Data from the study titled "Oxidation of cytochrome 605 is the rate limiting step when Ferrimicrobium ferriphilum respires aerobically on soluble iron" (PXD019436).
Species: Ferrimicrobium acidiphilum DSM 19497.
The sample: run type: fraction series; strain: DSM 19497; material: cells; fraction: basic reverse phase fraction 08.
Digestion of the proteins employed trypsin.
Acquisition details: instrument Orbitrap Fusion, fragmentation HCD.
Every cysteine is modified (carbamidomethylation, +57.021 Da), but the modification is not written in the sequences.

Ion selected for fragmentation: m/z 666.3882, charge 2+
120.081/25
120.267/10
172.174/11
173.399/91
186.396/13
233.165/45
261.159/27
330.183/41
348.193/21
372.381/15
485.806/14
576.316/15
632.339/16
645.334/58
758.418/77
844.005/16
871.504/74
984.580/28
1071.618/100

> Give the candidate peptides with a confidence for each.
LFSILLDQLNR (99%)

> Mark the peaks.
120.081,immonium F
233.165,a2
261.159,b2
330.183,b3-18
348.193,b3
645.334,y5
758.418,y6
871.504,y7
984.580,y8
1071.618,y9

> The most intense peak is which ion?
The peak at m/z 1071.618 is y9: the last 9 residues (SILLDQLNR), charge 1+.